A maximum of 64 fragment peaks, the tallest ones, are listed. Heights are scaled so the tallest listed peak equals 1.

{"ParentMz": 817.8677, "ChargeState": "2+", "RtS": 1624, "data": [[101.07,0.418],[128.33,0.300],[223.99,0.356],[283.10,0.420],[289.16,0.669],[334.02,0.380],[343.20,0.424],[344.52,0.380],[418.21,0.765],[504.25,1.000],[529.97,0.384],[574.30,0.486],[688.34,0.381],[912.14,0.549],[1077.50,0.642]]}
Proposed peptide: NGQNGSGGFQNGVENR [90%]
Modified residues: none | Molecular formula: C64H99N25O26 | Calculated mass: 1633.7193 Da | Mass error: +0.9 ppm | Backbone bonds with an ion: 4 of 15 | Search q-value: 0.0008 | Observed mass: 1633.721 Da | Order not fixed by the main ion series: N1-Q10, G12-V13, N15-R16
Peak labels:
289.16	y2 +NR
418.21	y3 +E
574.30	y5 +GV
688.34	y6 +N
283.10	b3-17
101.07	immonium Q

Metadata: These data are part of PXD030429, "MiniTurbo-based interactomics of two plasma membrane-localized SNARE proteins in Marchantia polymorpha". Sample source (organism): Marchantia polymorpha. The digestion used trypsin. Precursors were fragmented using HCD; instrument: Q Exactive.